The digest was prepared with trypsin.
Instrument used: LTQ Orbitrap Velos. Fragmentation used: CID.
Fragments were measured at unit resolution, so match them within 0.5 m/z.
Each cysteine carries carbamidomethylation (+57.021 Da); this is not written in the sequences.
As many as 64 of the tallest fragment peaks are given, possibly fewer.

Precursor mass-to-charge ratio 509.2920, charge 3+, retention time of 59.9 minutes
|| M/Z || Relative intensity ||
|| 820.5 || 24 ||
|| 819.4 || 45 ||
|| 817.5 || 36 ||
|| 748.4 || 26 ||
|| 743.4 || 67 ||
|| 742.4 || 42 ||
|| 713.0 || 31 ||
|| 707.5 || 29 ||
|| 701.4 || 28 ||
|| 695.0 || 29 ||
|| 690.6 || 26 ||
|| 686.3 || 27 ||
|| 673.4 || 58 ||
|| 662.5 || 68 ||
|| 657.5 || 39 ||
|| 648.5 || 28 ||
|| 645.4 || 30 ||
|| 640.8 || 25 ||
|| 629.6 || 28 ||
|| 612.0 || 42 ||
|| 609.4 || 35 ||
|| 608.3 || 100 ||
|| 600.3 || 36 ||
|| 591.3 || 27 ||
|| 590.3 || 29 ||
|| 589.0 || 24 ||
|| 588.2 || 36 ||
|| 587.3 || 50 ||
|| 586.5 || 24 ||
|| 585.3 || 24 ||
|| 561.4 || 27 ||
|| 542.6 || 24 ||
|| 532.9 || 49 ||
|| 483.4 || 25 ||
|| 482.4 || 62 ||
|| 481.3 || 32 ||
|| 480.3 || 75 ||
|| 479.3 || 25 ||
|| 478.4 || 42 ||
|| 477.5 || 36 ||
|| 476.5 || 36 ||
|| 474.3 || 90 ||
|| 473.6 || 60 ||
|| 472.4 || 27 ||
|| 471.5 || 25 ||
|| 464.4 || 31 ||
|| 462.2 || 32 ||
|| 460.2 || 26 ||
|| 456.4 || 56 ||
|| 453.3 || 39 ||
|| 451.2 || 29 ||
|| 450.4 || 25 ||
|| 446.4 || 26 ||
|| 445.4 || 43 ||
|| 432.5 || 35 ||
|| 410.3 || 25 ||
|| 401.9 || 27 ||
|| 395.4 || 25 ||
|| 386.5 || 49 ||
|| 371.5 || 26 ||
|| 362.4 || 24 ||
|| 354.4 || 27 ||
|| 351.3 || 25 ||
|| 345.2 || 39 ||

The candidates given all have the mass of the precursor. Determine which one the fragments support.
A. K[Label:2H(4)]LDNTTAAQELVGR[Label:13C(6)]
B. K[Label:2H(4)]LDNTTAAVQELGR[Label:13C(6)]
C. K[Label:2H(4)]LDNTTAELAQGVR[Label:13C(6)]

Candidate B.

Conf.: 0.99
Matched peaks: 351.3: y3 | 354.4: y6++ | 410.3: b8++ | 480.3: y4 | 481.3: y4 isotope | 590.3: y5-H2O | 608.3: y5 | 609.4: y5 isotope | 640.8: y12++ | 673.4: b13++ | 707.5: y6 | 748.4: b7 | 819.4: b8 | 820.5: b8 isotope